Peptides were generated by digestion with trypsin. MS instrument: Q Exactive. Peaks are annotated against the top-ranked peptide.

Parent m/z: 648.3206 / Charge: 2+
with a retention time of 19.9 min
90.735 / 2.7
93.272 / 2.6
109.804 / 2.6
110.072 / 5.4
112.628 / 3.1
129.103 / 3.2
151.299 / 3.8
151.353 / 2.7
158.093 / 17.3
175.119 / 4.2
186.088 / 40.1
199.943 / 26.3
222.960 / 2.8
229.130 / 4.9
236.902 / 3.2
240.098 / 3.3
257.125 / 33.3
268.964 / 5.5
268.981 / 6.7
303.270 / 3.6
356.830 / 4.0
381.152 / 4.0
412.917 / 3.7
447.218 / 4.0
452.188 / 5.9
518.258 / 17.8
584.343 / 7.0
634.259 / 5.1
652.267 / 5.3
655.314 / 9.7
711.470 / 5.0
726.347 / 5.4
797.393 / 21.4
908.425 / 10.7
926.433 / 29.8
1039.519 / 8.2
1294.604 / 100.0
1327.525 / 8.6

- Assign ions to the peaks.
  447.22 y5, 518.26 y6, 655.31 y7, 726.35 y8, 797.39 y9, 926.43 y10, 1039.52 y11, 186.09 b2, 257.13 b3, 129.10 y1-H2O, 908.43 y10-H2O, 240.10 b3-NH3, 158.09 a2, 229.13 a3, 381.15 internal HAGD, 110.07 immonium H

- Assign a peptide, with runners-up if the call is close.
  NAAIEAAHAGDAGK
Confidence in the match: confident

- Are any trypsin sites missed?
  Zero missed sites.

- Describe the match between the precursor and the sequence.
  The m/z should be 648.3206 in theory, so the error is +0.1 ppm.

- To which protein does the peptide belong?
  7TM diverse intracellular signaling (Modular protein) (FUT82_06070, A0A0B7GR62, Treponema phagedenis), residues 535 to 548 (shared; other genes: 34).